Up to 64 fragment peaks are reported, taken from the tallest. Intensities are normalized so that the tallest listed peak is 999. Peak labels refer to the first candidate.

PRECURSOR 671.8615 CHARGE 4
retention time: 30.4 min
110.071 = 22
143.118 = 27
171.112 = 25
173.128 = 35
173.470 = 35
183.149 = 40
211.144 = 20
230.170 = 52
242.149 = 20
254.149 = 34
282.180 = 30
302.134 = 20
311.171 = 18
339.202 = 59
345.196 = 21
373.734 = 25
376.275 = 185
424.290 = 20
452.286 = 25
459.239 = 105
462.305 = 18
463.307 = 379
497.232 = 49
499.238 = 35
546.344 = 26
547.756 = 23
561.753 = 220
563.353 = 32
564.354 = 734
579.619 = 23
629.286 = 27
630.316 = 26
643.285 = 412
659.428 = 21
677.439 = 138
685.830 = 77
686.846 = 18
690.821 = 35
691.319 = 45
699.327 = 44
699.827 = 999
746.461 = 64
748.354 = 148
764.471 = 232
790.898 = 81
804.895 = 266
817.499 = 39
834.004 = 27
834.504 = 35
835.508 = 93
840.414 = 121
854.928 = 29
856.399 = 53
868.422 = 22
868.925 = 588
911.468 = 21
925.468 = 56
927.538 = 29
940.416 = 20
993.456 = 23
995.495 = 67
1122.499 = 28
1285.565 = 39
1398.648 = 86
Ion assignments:
376.275 → y(1) +K(tmt)
463.307 → y(2) +S
564.354 → y(3) +T
677.439 → y(4) +L
764.471 → y(5) +S
835.508 → y(6) +A
459.239 → b(2) +(tmt)-ND
856.399 → b(6)
993.456 → b(7) +H
497.232 → b(7)++
1122.499 → b(8) +E
561.753 → b(8)++
1285.565 → b(9) +Y
643.285 → b(9)++
1398.648 → b(10) +L
699.827 → b(10)++
748.354 → b(11)++ +P
804.895 → b(12)++ +I
840.414 → b(13)++ +A
868.925 → b(14)++ +G
925.468 → b(15)++ +L
546.344 → y(3)-H2O
659.428 → y(4)-H2O
746.461 → y(5)-H2O
373.734 → y(5)-H2O++
817.499 → y(6)-H2O
690.821 → b(10)-H2O++
691.319 → b(10)-NH3++
995.495 → b(17)-H2O++
143.118 → internal GL-CO
171.112 → internal GL
183.149 → internal LP-CO
211.144 → internal LP
242.149 → internal IAG
282.180 → internal PIA
339.202 → internal PIAG
452.286 → internal PIAGL
110.071 → Imm-H
230.170 → intact tag
Peptide call: (tmt)-NDPDANHEYLPIAGLASLTSK(tmt)
Estimated confidence: 0.98
Competing matches: none close
Molecular formula: C113[13C]8H192N28[15N]2O38
Calculated monoisotopic mass: 2683.4223 Da
Bond coverage: 16 of 20
Source protein: Aspartate aminotransferase (CTHT_0031520, G0S4M3)
Position in protein: 99-119
Order not shown by the fragments: N1-D2, P3-N6

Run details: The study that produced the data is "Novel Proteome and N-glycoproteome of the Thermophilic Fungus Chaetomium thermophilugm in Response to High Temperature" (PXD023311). Sample: Thermochaetoides thermophila. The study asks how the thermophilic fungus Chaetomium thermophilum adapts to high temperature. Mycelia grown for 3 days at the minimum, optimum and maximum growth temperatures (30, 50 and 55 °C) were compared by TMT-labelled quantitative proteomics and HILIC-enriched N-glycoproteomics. The sample: strain: CGMCC 3.17990; material: mycelium; medium: CCM medium; time: 3 days growth; temperature: 30, 50 and 55 °C mixed in one TMT set; fraction: 4. Proteolysis: trypsin. Mass spectrometer: Q Exactive Plus. Fragmentation method: HCD.